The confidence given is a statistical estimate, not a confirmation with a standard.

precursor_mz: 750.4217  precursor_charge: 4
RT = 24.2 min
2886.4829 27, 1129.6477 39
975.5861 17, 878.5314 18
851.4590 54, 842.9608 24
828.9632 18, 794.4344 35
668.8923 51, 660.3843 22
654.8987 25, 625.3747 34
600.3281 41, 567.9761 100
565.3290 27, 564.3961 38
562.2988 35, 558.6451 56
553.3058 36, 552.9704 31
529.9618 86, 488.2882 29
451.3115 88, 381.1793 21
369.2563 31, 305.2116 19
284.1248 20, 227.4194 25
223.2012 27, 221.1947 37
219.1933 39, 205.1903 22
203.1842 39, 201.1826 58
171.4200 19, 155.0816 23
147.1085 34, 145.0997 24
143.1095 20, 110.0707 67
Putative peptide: [iTRAQ8plex]-K[iTRAQ8plex]QQQQSHNNPAPGPEGQLK[iTRAQ8plex] (prob. 0.99)
Molecular formula: C108[13C]21H212N39[15N]3O39; Calculated mass: 2997.6512 Da; Bonds covered: 11 of 18; Stretches of unproven order: H7-N8, P12-G13, E15-Q17
Annotated peaks: 451.3115 (y1); 564.3961 (y2); 878.5314 (y5); 975.5861 (y6); 488.2882 (y6^2); 1129.6477 (y8); 565.3290 (y8^2); 369.2563 (b1^2); 625.3747 (b5^2); 668.8923 (b6^2); 794.4344 (b8^2); 529.9618 (b8^3); 851.4590 (b9^2); 567.9761 (b9^3); 600.3281 (b10^3); 660.3843 (b6-NH3^2); 842.9608 (b9-NH3^2); 155.0816 (int. PG); 284.1248 (int. GPE); 110.0707 (imm H); 305.2116 (whole tag)

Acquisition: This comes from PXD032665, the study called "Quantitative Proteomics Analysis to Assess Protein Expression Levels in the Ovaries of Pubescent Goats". In terms of species, the sample is from Capra hircus. Conditions of this sample: strain: Anhui white goat; material: ovary; itraq mix: prepubertal and pubertal ovaries. Enzymatic digestion was performed using trypsin. Instrument: Q Exactive HF.